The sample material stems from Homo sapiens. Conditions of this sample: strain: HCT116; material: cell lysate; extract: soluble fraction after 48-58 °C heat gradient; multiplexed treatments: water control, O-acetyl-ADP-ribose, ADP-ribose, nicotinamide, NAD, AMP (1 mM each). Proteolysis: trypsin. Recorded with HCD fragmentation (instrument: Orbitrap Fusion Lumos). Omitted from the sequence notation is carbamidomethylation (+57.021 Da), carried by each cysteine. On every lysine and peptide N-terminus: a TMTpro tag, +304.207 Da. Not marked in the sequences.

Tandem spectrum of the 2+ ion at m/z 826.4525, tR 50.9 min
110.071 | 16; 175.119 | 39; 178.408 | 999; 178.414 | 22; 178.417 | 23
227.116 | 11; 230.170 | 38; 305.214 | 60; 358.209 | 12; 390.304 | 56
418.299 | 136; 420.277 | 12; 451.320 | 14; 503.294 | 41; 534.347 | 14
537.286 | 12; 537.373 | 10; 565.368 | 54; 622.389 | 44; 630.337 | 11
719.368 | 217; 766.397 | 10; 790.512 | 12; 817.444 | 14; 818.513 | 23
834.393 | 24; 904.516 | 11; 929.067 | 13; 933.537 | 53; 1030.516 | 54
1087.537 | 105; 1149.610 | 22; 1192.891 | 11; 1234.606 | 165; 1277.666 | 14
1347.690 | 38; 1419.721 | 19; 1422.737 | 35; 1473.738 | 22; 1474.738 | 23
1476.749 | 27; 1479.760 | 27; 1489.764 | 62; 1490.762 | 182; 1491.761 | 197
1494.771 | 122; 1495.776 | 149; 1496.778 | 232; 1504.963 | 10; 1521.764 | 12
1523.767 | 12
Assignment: LFGPVDSEQLSR
Conf.: 99%
Chemical formula: C67[13C]7H119N17[15N]2O23 | Explained intensity: 33% | Cleavages seen: 8 of 11 | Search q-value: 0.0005 | Organism: Homo sapiens | Neutral mass: 1650.890 Da
Assigned peaks:
110.071 | 16 n/a; 175.119 | 39 y1; 178.408 | 999 n/a; 178.414 | 22 n/a; 178.417 | 23 n/a
227.116 | 11 n/a; 230.170 | 38 n/a; 305.214 | 60 cleaved tag; 358.209 | 12 y3-NH3; 390.304 | 56 a1
418.299 | 136 b1; 420.277 | 12 n/a; 451.320 | 14 n/a; 503.294 | 41 y4; 534.347 | 14 n/a
537.286 | 12 n/a; 537.373 | 10 a2; 565.368 | 54 b2; 622.389 | 44 b3; 630.337 | 11 n/a
719.368 | 217 y6; 766.397 | 10 n/a; 790.512 | 12 a5; 817.444 | 14 precursor-H2O++; 818.513 | 23 b5
834.393 | 24 y7; 904.516 | 11 n/a; 929.067 | 13 n/a; 933.537 | 53 b6; 1030.516 | 54 y9
1087.537 | 105 y10; 1149.610 | 22 b8; 1192.891 | 11 n/a; 1234.606 | 165 y11; 1277.666 | 14 b9
1347.690 | 38 n/a; 1419.721 | 19 n/a; 1422.737 | 35 n/a; 1473.738 | 22 n/a; 1474.738 | 23 n/a
1476.749 | 27 n/a; 1479.760 | 27 n/a; 1489.764 | 62 n/a; 1490.762 | 182 n/a; 1491.761 | 197 n/a
1494.771 | 122 n/a; 1495.776 | 149 n/a; 1496.778 | 232 n/a; 1504.963 | 10 n/a; 1521.764 | 12 n/a
1523.767 | 12 n/a